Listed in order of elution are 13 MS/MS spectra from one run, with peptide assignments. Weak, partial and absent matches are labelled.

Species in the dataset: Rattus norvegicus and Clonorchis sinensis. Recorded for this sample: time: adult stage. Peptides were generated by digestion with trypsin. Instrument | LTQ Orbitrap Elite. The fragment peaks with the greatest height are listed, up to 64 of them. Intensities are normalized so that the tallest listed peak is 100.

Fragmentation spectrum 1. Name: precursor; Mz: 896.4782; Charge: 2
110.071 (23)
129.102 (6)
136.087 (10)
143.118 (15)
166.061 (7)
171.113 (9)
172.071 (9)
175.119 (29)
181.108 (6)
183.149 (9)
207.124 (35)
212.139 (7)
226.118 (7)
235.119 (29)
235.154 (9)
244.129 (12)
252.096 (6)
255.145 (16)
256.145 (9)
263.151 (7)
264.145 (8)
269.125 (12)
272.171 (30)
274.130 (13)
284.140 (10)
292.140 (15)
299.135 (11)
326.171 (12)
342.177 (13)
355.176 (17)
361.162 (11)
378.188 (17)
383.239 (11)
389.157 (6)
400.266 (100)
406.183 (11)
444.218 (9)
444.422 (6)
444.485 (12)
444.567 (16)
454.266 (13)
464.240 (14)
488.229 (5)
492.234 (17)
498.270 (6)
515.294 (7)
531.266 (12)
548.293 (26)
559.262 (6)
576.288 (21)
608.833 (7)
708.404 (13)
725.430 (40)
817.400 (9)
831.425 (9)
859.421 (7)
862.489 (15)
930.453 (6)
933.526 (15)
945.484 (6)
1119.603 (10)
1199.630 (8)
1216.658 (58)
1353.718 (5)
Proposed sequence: AVNGPHPWAHPIDKPR
Estimated probability: 0.99
What each peak is: y3 at 400.27, y10 at 1216.66, y6 at 725.43, internal PH-CO at 207.12, y2 at 272.17, y1 at 175.12, internal PH at 235.12, a6 at 548.29, immonium H at 110.07, b6 at 576.29, internal PWA at 355.18, internal HPWA at 492.23, y2-NH3 at 255.15, y7 at 862.49, a2 at 143.12, internal GPH at 292.14, y8 at 933.53, internal PIDK at 454.27, b4 at 342.18, y6-NH3 at 708.40, internal DK at 244.13, internal PID at 326.17, internal NGP at 269.13, internal NGPH at 406.18, y3-NH3 at 383.24, internal PW at 284.14, y9 at 1119.60, b2 at 171.11, a8 at 831.43, internal NG at 172.07, internal PW-CO at 256.15, y10-NH3 at 1199.63, y10 2+ at 608.83, b8 at 859.42, y4 at 515.29, y4-NH3 at 498.27, b6-NH3 at 559.26, b9 at 930.45, y11 at 1353.72

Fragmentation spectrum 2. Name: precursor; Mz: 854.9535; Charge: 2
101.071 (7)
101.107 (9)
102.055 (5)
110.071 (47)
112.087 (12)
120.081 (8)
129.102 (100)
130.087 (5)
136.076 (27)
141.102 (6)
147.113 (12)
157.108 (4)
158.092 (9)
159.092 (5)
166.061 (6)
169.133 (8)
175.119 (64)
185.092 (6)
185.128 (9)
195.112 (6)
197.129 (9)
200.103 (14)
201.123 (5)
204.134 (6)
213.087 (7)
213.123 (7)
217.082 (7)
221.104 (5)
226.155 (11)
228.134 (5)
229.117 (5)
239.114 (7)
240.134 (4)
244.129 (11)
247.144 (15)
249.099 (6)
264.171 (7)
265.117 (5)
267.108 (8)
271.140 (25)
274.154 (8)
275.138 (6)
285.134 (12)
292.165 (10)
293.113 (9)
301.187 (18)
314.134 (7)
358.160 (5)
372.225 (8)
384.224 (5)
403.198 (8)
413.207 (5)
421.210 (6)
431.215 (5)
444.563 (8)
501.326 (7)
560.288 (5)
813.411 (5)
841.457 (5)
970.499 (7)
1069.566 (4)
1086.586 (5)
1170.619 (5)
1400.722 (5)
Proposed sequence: KYETTVEVEELGRR
Estimated probability: 0.90
What each peak is: y1 at 175.12, immonium Y at 136.08, immonium R-NH3 at 112.09, b2 at 292.17, a1 at 101.11, y1-NH3 at 158.09, b2-H2O at 274.15, b3-H2O at 403.20, a2 at 264.17, y4 at 501.33, y8-NH3 at 970.50, b3 at 421.21, b2-NH3 at 275.14, internal EVE at 358.16, y10-NH3 at 1170.62, immonium E at 102.06, y7-NH3 at 841.46, internal ETTV at 431.22, y9 at 1086.59, y1-H2O at 157.11, y9-NH3 at 1069.57

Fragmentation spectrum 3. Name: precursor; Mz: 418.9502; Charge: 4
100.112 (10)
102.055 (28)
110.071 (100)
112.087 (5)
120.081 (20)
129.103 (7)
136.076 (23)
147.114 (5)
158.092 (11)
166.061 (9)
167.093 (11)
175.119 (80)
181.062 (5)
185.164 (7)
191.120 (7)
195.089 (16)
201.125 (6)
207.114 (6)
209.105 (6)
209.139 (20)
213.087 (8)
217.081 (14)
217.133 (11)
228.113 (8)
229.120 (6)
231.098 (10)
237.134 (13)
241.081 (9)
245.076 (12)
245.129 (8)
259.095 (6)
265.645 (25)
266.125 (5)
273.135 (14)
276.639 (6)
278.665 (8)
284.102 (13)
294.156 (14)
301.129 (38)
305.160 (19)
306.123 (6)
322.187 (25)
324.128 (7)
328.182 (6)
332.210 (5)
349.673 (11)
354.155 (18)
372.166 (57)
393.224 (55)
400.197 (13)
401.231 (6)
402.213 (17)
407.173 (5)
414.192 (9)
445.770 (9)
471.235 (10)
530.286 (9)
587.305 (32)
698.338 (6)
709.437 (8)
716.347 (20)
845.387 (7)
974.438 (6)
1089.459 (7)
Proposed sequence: AYHVLDEEEGHAFR
Estimated probability: 0.99
What each peak is: immonium H at 110.07, y1 at 175.12, b3 at 372.17, y3 at 393.22, internal YH at 301.13, y5 at 587.31, immonium E at 102.06, y2 at 322.19, y4 2+ at 265.65, immonium Y at 136.08, internal HV-CO at 209.14, y6 at 716.35, immonium F at 120.08, y2-NH3 at 305.16, b3-H2O at 354.16, internal GH at 195.09, y5 2+ at 294.16, internal YH-CO at 273.14, internal DE-CO at 217.08, internal YHV at 400.20, internal HV at 237.13, internal DE at 245.08, internal GH-CO at 167.09, y1-NH3 at 158.09, y6-H2O 2+ at 349.67, b4 at 471.24, y4 at 530.29, y7-H2O 2+ at 414.19, internal EGH at 324.13, y7 at 845.39, y9 at 1089.46, y6-H2O at 698.34, internal LD-CO at 201.13, a2 at 207.11, internal LD at 229.12, internal HA at 209.11, y8 at 974.44, internal GHA at 266.13, immonium R-NH3 at 112.09

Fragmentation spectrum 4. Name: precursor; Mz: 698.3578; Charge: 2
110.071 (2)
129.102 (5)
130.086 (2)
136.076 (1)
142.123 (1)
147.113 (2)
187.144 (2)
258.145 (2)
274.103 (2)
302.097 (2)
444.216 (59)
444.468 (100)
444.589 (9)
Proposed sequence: LTGDELKEYAEK
Estimated probability: 0.60
Lower-ranked matches: another sequence or form 0.40
What each peak is: y1-H2O at 129.10, a2 at 187.14, y1 at 147.11, y2-H2O at 258.15, y1-NH3 at 130.09, immonium Y at 136.08

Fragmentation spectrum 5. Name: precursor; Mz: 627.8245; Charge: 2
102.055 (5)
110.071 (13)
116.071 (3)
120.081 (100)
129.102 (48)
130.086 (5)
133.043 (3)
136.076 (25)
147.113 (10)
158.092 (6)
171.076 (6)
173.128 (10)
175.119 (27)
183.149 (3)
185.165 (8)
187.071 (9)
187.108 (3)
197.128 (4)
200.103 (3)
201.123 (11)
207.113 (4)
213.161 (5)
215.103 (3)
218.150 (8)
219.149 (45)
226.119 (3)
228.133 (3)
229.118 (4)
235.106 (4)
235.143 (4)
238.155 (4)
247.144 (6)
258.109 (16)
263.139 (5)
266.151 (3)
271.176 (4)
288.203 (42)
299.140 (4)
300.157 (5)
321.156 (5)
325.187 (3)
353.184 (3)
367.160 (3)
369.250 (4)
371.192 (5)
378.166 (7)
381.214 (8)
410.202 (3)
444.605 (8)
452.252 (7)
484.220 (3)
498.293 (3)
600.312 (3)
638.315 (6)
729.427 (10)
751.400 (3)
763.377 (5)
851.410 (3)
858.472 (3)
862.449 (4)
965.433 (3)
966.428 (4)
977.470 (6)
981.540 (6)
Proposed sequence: FVEGALGEAYAK
Estimated probability: 0.99
What each peak is: immonium F at 120.08, y1-H2O at 129.10, a2 at 219.15, immonium Y at 136.08, internal EGA at 258.11, y2-NH3 at 201.12, y1 at 147.11, y3 at 381.21, y2 at 218.15, y4 at 452.25, b2 at 247.14, y6 at 638.32, immonium E at 102.06, internal EGAL at 371.19, y1-NH3 at 130.09, internal LGE at 300.16, y7 at 751.40

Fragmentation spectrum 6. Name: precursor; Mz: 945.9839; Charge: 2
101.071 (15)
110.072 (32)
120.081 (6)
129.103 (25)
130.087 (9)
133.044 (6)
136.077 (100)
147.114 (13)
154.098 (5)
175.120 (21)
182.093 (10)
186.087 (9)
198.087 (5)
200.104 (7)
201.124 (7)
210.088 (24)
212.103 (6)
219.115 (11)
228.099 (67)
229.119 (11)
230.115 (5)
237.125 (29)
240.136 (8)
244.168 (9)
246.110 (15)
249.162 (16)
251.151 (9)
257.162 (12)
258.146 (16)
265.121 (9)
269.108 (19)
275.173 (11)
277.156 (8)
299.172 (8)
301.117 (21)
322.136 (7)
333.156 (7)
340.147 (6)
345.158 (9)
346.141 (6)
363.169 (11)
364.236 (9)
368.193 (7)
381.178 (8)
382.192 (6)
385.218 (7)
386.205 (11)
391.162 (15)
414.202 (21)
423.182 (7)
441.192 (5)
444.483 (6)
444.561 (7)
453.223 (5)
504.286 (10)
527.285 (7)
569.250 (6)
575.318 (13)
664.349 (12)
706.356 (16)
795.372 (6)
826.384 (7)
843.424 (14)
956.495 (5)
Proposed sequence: GSTYIDGQLIHMATQQK
Estimated probability: 0.99
What each peak is: immonium Y at 136.08, b3-H2O at 228.10, immonium H at 110.07, internal TY-CO at 237.13, y1-H2O at 129.10, internal IDGQ at 414.20, internal DGQ at 301.12, internal HM at 269.11, internal YI-CO at 249.16, y2-NH3 at 258.15, y6 at 706.36, immonium Q at 101.07, b3 at 246.11, b4-H2O at 391.16, y7 at 843.42, y5 at 575.32, y1 at 147.11, y2-H2O at 257.16, y3-NH3 at 386.21, y2 at 275.17, internal ID at 229.12, y4 at 504.29, internal TY at 265.12, internal LIH at 364.24, internal GQ at 186.09, internal IH at 251.15, y1-NH3 at 130.09, internal GQL at 299.17, internal YI at 277.16, internal ID-CO at 201.12, y7-NH3 at 826.38, y3-H2O at 385.22, internal TQ-H2O at 212.10, internal HMA at 340.15, internal IHM at 382.19, internal TQ at 230.12, internal HMAT at 441.19, y8 at 956.50

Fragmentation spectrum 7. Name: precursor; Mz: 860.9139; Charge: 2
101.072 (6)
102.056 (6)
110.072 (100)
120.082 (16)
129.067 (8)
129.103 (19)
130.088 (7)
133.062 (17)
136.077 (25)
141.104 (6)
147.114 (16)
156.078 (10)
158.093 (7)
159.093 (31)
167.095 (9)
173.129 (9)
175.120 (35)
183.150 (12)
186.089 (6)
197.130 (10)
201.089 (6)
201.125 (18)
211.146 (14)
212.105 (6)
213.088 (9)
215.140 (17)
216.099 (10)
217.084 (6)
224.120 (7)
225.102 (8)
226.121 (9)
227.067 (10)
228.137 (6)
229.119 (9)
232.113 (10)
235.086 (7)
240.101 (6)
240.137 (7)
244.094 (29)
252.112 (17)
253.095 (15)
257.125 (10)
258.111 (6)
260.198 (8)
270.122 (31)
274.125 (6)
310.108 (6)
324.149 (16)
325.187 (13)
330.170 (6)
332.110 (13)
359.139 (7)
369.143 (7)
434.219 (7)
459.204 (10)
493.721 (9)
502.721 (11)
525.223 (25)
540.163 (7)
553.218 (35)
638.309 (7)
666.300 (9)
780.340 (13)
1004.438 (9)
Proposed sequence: DQTDDMVTVEAANAIK
Estimated probability: 0.60
Lower-ranked matches: another sequence or form 0.40
What each peak is: b2 at 244.09, y1-H2O at 129.10, y1 at 147.11, a2 at 216.10, b2-NH3 at 227.07, y2 at 260.20, y1-NH3 at 130.09, immonium Q at 101.07, immonium E at 102.06

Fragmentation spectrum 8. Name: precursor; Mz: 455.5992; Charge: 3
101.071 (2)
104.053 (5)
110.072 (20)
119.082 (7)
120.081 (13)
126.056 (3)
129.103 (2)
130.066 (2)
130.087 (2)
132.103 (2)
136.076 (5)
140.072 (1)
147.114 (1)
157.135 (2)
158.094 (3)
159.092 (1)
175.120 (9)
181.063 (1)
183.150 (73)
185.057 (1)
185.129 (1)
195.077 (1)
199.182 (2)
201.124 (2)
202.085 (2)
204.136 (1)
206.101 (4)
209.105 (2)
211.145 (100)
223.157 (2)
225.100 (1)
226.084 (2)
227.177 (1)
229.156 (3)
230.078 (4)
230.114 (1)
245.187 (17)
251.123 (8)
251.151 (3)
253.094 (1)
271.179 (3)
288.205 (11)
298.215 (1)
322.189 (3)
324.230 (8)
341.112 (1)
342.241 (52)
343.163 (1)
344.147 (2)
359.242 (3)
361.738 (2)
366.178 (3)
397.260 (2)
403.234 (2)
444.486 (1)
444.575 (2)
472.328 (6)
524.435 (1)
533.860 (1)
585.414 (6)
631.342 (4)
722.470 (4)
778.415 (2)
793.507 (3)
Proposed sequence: TQNDLAHLIALR
Estimated probability: 0.99
What each peak is: immonium H at 110.07, y2 at 288.21, y1 at 175.12, y4 at 472.33, y5 at 585.41, y6 at 722.47, y7 at 793.51, y2-NH3 at 271.18, y3 at 359.24, y1-NH3 at 158.09, immonium Q at 101.07, y6 2+ at 361.74, y7 2+ at 397.26, b2 at 230.11

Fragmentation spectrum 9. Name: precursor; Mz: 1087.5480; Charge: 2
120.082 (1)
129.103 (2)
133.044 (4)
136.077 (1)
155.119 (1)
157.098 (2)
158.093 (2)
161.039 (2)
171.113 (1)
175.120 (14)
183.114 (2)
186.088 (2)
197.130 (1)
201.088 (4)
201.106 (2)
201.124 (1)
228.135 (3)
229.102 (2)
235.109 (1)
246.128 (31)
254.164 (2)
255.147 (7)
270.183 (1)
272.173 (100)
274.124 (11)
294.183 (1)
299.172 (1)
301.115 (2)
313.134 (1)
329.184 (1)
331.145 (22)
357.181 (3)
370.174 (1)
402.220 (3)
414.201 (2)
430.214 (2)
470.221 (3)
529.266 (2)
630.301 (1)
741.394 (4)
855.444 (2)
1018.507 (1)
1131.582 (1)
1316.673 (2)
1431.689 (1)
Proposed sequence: C(cam)IGVAEIDGQIYNPSGIDPR
Estimated probability: 0.99
What each peak is: y2 at 272.17, a2 at 246.13, b3 at 331.15, y1 at 175.12, b2 at 274.12, y2-NH3 at 255.15, internal AE at 201.09, y7 at 741.39, a1 at 133.04, a4 at 402.22, internal GVA at 228.14, internal GVAE at 357.18, y2-H2O at 254.16, internal GV-CO at 129.10, internal GV at 157.10, internal IDGQ at 414.20, internal DGQ at 301.12, b4 at 430.21, internal GQ at 186.09, y8 at 855.44, y1-NH3 at 158.09, y12 at 1316.67, internal IGV at 270.18, y9 at 1018.51, internal IG at 171.11, y3-NH3 at 370.17, y13 at 1431.69, b3-H2O at 313.13, y10 at 1131.58, internal GQI at 299.17, immonium Y at 136.08, b6 at 630.30

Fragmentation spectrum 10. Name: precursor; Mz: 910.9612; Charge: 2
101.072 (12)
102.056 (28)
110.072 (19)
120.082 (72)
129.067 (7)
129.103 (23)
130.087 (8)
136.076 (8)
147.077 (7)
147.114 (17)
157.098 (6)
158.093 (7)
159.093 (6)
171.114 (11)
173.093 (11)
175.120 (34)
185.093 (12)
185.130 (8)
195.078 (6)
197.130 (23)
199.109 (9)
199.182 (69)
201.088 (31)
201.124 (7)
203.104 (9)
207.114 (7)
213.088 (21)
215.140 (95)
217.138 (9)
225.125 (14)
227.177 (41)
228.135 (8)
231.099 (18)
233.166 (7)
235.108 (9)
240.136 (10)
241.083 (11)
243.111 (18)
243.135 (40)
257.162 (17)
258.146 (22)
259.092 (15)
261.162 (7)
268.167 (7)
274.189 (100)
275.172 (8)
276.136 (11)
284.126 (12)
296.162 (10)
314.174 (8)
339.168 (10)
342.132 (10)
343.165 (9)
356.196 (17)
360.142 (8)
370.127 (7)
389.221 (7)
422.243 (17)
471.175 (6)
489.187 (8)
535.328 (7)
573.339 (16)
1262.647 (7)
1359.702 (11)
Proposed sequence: ELAETEEELNQLFQK
Estimated probability: 0.90
What each peak is: a2 at 215.14, immonium F at 120.08, b2 at 243.14, a1 at 102.06, y1-H2O at 129.10, y2-NH3 at 258.15, y3 at 422.24, internal LNQ at 356.20, y1 at 147.11, y2-H2O at 257.16, b2-H2O at 225.13, immonium Q at 101.07, b3-H2O at 296.16, internal ETE-H2O at 342.13, b3 at 314.17, internal ETE at 360.14, y2 at 275.17, y1-NH3 at 130.09, internal ETEE at 489.19, y4 at 535.33, internal QLF at 389.22

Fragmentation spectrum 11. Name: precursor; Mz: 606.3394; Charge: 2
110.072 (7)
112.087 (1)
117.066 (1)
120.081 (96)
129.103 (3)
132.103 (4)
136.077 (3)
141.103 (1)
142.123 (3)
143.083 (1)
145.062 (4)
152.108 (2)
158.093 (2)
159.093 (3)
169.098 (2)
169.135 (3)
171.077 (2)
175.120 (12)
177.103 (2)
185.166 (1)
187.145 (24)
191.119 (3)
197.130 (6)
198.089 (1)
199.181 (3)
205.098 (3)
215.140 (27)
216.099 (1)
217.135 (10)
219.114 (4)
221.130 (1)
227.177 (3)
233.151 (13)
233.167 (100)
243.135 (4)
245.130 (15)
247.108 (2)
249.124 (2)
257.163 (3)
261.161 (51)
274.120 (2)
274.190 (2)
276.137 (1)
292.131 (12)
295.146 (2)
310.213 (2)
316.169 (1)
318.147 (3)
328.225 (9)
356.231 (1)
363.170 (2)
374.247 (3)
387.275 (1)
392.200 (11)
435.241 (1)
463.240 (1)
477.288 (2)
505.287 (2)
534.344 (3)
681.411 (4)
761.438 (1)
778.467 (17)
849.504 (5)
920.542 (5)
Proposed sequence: SGFAAPFFIVR
Estimated probability: 0.99
What each peak is: immonium F at 120.08, y6 at 778.47, b3 at 292.13, y1 at 175.12, internal PFF at 392.20, y7 at 849.50, y8 at 920.54, y5 at 681.41, b2 at 145.06, y4 at 534.34, y2-NH3 at 257.16, b3-H2O at 274.12, b4 at 363.17, internal PFFI at 505.29, y1-NH3 at 158.09, y2 at 274.19, y3 at 387.28, immonium R-NH3 at 112.09, y6-NH3 at 761.44, internal APF at 316.17, internal GFA at 276.14, a2 at 117.07, internal APFF at 463.24

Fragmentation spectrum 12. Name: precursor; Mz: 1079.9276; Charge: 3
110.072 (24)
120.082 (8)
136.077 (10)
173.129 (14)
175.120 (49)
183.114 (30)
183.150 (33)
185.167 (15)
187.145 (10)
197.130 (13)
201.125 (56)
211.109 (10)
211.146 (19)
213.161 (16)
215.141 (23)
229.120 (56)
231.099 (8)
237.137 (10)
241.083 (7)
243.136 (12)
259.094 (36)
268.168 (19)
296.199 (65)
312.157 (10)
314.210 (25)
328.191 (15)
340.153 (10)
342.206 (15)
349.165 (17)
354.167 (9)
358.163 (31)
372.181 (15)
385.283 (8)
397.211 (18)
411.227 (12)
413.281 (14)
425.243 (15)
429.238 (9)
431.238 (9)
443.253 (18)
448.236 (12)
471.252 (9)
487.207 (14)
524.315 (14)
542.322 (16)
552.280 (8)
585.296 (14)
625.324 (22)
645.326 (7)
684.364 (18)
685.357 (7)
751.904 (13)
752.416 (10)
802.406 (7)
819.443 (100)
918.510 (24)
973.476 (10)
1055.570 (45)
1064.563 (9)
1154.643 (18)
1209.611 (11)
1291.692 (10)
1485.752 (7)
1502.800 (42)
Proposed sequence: VTIVEVEELVPIGELDPNHVHVPGIYVDR
Estimated probability: 0.90
What each peak is: y7 at 819.44, b3-H2O at 296.20, b2 at 201.13, internal VE at 229.12, y1 at 175.12, y9 at 1055.57, y13 at 1502.80, internal EE at 259.09, internal PI-CO at 183.15, internal EVE at 358.16, b2-H2O at 183.11, b3 at 314.21, y8 at 918.51, immonium H at 110.07, internal TI at 215.14, internal PIGELD at 625.32, internal PI at 211.15, internal PIG at 268.17, internal TIVE at 443.25, internal PIGE at 397.21, internal PNHVHV at 684.36, y10 at 1154.64, internal PNH at 349.17, b5 at 542.32, internal IV at 213.16, internal IV-CO at 185.17, internal EEL at 372.18, internal IVE at 342.21, internal VEV at 328.19, internal PNHVH at 585.30, a2 at 173.13, b5-H2O at 524.32, b4 at 413.28, internal EVEE at 487.21, internal VP at 197.13, y13 2+ at 751.90, internal EL at 243.14, internal PNHV at 448.24, y11 at 1291.69, internal VE-H2O at 211.11, internal EVE-H2O at 340.15, internal TI-CO at 187.15, immonium Y at 136.08, internal HV at 237.14, internal VEEL at 471.25, internal EEL-H2O at 354.17, y4 at 552.28, a4 at 385.28, internal EE-CO at 231.10, internal EE-H2O at 241.08, internal PGIYVD at 645.33

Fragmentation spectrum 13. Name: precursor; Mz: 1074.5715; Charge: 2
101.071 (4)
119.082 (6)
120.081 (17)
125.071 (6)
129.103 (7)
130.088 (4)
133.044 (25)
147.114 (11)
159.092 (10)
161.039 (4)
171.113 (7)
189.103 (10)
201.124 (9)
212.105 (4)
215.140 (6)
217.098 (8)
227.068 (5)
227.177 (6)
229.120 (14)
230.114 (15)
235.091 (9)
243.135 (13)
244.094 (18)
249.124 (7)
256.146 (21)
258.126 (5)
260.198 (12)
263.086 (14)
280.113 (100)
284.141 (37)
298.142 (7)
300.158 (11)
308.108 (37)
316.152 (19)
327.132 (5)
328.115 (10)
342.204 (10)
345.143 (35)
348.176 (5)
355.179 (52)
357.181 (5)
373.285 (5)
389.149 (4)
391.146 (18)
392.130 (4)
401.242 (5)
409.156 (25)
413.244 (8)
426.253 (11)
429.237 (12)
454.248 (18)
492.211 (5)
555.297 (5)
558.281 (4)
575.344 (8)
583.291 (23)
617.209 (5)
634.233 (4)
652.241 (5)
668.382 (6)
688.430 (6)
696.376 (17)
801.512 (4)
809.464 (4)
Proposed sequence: C(cam)FTQDLPWAVELLSDILK
Estimated probability: 0.99
What each peak is: a2 at 280.11, internal PWA at 355.18, b2 at 308.11, internal TQD at 345.14, b3 at 409.16, a1 at 133.04, internal PWAVE at 583.29, internal LSD at 316.15, internal PWAV at 454.25, b3-H2O at 391.15, immonium F at 120.08, internal PWAVEL at 696.38, internal LLSD at 429.24, y2 at 260.20, internal AVE at 300.16, y1 at 147.11, immonium W at 159.09, internal VEL at 342.20, y5 at 575.34, internal AVEL at 413.24, y1-H2O at 129.10, internal LSD-H2O at 298.14, y6 at 688.43, y3 at 373.29, internal QDL at 357.18, b5 at 652.24, internal FTQD at 492.21, internal TQD-H2O at 327.13, y1-NH3 at 130.09, y7 at 801.51, b5-H2O at 634.23, immonium Q at 101.07